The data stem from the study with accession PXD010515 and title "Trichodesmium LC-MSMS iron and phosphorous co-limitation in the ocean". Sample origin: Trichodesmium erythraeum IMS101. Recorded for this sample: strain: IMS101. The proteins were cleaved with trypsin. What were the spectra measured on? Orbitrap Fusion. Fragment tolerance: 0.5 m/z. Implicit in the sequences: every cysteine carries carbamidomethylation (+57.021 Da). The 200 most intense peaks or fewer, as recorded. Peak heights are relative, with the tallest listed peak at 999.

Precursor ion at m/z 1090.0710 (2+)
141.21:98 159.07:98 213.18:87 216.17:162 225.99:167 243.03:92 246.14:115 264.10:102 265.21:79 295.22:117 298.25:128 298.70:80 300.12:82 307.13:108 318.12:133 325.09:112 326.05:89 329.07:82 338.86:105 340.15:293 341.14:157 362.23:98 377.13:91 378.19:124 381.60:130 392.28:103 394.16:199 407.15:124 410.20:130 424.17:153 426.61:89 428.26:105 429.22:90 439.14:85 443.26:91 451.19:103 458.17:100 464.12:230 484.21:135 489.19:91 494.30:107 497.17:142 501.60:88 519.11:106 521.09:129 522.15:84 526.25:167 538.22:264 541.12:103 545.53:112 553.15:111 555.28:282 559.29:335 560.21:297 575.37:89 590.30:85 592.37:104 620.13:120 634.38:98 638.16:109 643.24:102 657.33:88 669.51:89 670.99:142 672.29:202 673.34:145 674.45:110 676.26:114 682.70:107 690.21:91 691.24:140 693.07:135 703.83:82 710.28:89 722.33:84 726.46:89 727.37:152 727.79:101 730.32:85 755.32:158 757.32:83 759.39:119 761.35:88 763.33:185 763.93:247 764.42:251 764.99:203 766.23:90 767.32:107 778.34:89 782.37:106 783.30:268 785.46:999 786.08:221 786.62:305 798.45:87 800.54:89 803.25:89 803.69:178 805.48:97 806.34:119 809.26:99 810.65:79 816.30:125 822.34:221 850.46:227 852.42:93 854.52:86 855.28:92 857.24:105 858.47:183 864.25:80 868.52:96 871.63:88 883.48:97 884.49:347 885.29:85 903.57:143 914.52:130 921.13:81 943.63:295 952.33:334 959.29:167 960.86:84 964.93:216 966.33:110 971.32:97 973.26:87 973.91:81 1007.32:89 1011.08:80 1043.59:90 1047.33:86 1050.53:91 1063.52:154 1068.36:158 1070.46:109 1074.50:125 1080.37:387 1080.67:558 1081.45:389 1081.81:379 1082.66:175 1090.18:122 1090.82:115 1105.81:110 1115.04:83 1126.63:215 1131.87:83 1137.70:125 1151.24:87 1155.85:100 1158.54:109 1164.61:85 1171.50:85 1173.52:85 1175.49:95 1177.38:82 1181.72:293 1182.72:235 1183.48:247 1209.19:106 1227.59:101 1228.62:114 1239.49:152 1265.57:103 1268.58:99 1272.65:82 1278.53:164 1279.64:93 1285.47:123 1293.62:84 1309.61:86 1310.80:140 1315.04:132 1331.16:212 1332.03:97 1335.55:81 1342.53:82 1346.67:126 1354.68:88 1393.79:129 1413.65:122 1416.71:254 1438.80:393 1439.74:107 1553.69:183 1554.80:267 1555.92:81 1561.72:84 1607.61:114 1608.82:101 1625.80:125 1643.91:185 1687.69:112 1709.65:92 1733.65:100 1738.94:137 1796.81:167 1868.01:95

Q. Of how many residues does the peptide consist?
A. 21 residues in total.

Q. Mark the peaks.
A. 216.17 = b2, 424.17 = b5-NH3, 538.22 = b6-NH3, 555.28 = b6, 559.29 = y5, 672.29 = y6, 785.46 = y7, 852.42 = b9-H2O, 884.49 = y8, 1080.67 = y10, 1181.72 = y11, 1182.72 = y11 iso1, 1278.53 = b13-NH3, 1279.64 = b13-NH3 iso1, 1438.80 = y13, 1439.74 = y13 iso1, 1738.94 = y16

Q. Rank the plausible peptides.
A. TNPAGNADEQTPVVLIRPSLS 99%

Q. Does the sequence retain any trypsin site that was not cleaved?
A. There are none.

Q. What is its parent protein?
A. F420-0:Gamma-glutamyl ligase (Tery_4381, Q10WK3), residues 371 to 391.

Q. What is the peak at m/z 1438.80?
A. m/z 1438.80 is identified as y13, representing the last 13 residues (EQTPVVLIRPSLS), charge 1+.

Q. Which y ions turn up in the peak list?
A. y5, y6, y7, y8, y10, y11, y13 and y16.